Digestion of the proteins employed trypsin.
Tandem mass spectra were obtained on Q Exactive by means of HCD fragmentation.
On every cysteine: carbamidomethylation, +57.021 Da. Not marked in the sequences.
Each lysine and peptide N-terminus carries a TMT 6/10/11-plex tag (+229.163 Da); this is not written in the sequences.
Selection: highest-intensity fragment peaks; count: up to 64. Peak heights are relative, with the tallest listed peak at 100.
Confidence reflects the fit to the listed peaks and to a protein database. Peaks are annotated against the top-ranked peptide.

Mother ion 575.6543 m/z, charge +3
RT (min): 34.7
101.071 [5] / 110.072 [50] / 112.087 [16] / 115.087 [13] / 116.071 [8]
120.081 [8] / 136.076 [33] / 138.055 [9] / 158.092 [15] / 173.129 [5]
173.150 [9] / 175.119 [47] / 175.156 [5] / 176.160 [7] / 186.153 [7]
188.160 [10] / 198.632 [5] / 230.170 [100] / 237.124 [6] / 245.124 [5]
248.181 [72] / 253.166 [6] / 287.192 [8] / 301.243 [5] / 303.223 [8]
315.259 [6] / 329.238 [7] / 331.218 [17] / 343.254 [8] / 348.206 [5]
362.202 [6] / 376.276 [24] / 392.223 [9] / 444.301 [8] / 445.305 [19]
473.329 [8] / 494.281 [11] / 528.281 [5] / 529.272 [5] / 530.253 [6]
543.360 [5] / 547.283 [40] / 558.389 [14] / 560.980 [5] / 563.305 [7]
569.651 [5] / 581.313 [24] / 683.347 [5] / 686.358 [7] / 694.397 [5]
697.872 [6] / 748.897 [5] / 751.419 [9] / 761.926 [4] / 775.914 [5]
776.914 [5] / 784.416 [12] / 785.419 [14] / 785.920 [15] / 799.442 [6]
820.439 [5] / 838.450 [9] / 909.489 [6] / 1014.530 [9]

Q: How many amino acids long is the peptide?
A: Residues: 14.

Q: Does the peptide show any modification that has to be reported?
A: No, there is none to report.

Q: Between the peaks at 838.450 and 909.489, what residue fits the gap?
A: The residue mass of alanine (A) is 71.037, which matches the gap of 71.039.

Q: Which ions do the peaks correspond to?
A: 175.119 [y1] | 547.283 [y5] | 697.872 [y13 2+] | 331.218 [b1] | 494.281 [b2] | 581.313 [b3] | 694.397 [b4] | 751.419 [b5] | 838.450 [b6] | 909.489 [b7] | 158.092 [y1-NH3] | 245.124 [y2-NH3] | 529.272 [y5-H2O] | 530.253 [y5-NH3] | 686.358 [y6-NH3] | 799.442 [y7-NH3] | 1014.530 [y10-NH3] | 563.305 [b3-H2O] | 820.439 [b6-H2O] | 303.223 [a1] | 569.651 [precursor-H2O 3+] | 112.087 [imm R-NH3] | 136.076 [imm Y] | 230.170 [whole tag]

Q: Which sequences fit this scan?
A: TYSLGSALRPSTSR
Match confidence: 0.99
Other contenders: none close

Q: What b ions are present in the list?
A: b1, b2, b3, b4, b5, b6 and b7.

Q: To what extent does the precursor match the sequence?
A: The computed m/z is 575.6546; the error is therefore -0.5 ppm.